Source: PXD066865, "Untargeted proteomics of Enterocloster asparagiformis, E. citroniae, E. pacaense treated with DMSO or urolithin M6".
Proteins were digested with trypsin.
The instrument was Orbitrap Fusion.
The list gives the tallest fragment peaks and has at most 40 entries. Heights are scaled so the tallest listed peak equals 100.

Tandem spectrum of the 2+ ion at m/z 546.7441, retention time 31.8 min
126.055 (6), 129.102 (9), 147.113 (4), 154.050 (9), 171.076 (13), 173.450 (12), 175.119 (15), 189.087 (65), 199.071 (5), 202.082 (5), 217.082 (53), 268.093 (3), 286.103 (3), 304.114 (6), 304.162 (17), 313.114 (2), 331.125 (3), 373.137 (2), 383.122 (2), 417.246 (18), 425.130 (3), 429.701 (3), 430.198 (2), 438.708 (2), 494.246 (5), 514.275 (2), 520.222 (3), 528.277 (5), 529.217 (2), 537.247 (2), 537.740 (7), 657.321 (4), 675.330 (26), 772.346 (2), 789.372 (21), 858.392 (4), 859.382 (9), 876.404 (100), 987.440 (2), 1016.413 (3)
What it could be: {"SESNEEIER": 0.99}
Molecular formula: C42H69N13O21; Intensity explained: 82%; Taxon: [Clostridium] asparagiforme; Order not shown by the fragments: S1-E2
What each peak is: 876.404 (y7); 189.087 (a2); 217.082 (b2); 675.330 (y5); 789.372 (y6); 417.246 (y3); 304.162 (y2); 175.119 (y1); 859.382 (y7-NH3); 537.740 (prec-H2O++); 304.114 (b3); 528.277 (y4-H2O); 199.071 (b2-H2O); 202.082 (int(SN)); 858.392 (y7-H2O); 657.321 (y5-H2O); 286.103 (b3-H2O); 429.701 (y7-H2O++); 331.125 (int(ESN)); 438.708 (y7++); 772.346 (y6-NH3); 373.137 (int(NEE)); 987.440 (y8-H2O); 313.114 (int(ESN-H2O))